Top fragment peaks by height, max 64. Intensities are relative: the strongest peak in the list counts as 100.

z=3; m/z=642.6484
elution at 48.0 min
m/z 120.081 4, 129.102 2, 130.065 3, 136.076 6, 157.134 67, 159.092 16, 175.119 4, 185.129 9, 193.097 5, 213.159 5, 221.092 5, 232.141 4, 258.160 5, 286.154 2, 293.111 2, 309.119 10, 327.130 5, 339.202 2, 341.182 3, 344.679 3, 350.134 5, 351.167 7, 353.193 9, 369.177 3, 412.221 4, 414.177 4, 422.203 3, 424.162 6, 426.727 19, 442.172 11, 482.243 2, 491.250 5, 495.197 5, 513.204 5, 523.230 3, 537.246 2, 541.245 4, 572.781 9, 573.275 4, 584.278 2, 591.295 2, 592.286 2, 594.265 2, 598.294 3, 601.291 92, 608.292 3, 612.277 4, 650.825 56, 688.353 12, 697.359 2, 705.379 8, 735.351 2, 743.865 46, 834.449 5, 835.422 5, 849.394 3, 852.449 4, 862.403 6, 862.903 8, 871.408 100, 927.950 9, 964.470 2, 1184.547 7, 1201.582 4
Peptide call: AIN(-17.03)GTWVGYEFPGYRGR (confidence 70%)
Precursor neutral mass: 1924.923 Da
Peak assignments: 120.08 imm F, 136.08 imm Y, 157.13 a2, 159.09 imm W, 175.12 y1, 185.13 b2, 193.10 internal GY-CO, 221.09 internal GY, 232.14 y2, 258.16 internal WV-CO, 286.15 internal WV, 293.11 internal YE, 344.68 y6-NH3^2, 350.13 internal GYE, 353.19 y6^2, 369.18 internal IN(-17.03)GT, 422.20 b5-H2O, 426.73 y7^2, 442.17 internal N(-17.03)GTW, 482.24 y8-H2O^2, 491.25 y8^2, 572.78 y9^2, 591.30 y5-NH3, 592.29 y10-H2O^2, 601.29 y10^2, 650.83 y11^2, 688.35 y6-NH3, 705.38 y6, 735.35 y12-NH3^2, 743.87 y12^2, 835.42 y7-NH3, 852.45 y7, 862.40 y15-H2O^2, 862.90 y15-NH3^2, 871.41 y15^2, 927.95 y16^2, 964.47 y8-NH3, 1184.55 y10-NH3, 1201.58 y10

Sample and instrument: Material from Bos taurus was analysed. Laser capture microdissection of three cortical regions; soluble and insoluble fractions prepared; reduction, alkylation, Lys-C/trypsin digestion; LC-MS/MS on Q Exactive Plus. Sample details: material: lens cortex (laser capture microdissected). The protease used was trypsin. Note that the data were acquired on Q Exactive Plus with HCD fragmentation.